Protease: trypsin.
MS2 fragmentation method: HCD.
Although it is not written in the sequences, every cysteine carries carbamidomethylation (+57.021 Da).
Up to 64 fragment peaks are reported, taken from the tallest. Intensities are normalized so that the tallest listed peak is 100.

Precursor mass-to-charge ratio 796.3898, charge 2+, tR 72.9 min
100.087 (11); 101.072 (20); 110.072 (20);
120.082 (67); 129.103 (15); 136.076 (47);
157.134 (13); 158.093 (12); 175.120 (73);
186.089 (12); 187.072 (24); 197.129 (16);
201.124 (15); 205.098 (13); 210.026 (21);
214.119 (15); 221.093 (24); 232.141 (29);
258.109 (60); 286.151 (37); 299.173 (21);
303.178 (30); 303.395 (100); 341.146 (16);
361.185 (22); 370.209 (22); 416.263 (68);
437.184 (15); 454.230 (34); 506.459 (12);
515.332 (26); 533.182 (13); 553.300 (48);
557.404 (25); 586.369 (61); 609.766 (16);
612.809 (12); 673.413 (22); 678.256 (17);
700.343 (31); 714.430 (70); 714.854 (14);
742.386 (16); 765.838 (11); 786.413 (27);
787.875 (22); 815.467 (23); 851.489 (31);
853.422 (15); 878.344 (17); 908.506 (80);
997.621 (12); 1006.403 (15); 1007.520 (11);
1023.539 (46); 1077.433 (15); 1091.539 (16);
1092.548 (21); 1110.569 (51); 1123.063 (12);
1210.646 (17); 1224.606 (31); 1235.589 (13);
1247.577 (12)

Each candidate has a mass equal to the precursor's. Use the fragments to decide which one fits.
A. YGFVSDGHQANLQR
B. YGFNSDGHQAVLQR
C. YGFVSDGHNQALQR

Option B, YGFNSDGHQAVLQR. Matching the b and y ions to the spectrum gives 7 for A, 17 for B and 7 for C.

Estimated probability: 99%
Labelled peaks: 908.506 (y8) | 175.120 (y1) | 714.430 (y6) | 416.263 (y3) | 120.082 (immonium F) | 586.369 (y5) | 1110.569 (y10) | 136.076 (immonium Y) | 1023.539 (y9) | 286.151 (y2-NH3) | 1224.606 (y11) | 851.489 (y7) | 303.178 (y2) | 515.332 (y4) | 221.093 (b2) | 787.875 (p-NH3²⁺) | 1092.548 (y10-H2O) | 299.173 (int(QAV)) | 110.072 (immonium H) | 101.072 (immonium Q) | 878.344 (b8) | 1006.403 (b9) | 1077.433 (b10) | 714.854 (y13²⁺) | 205.098 (int(GF)) | 612.809 (y11²⁺) | 158.093 (y1-NH3)